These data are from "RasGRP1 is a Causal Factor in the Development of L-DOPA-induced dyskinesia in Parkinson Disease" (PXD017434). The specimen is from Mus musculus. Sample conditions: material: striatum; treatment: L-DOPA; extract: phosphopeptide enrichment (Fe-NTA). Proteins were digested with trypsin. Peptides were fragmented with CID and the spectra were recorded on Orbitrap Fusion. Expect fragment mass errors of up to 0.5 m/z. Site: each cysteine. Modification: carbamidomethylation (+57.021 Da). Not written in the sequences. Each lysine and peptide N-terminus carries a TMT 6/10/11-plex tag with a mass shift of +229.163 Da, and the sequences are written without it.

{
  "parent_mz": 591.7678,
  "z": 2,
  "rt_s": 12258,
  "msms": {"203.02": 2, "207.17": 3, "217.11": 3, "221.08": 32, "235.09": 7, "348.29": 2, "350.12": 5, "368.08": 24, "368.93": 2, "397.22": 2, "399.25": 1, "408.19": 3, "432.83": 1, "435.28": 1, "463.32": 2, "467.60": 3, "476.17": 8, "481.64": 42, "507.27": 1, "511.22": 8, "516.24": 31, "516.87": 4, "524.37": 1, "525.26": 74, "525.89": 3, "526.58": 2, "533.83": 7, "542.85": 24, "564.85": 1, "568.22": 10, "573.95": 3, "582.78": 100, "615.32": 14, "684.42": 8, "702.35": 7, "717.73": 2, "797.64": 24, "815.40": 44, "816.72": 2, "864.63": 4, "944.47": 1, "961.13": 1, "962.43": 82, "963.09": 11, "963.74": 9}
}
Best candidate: S(+79.97)FASLFSD
Match confidence: 0.99
Monoisotopic mass: 1181.5209 Da | Mass error: +0.2 ppm | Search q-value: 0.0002 | Neutral mass: 1181.521 Da | Residues whose order the peaks leave open: F2-A3, S7-D8
Labelled peaks: precursor-H2O(2+) (582.78); b_6 (962.43); b_5 (815.40); y_2 (221.08); a_2 (516.24); precursor-H3PO4(2+) (542.85); y_3 (368.08); b_3 (615.32); y_5 (568.22); b_4-H2O (684.42); b_4 (702.35); y_3-H2O (350.12); b_6-H3PO4 (864.63); y_2-H2O (203.02); y_3 isotope (368.93); b_1 (397.22); b_6-H2O (944.47)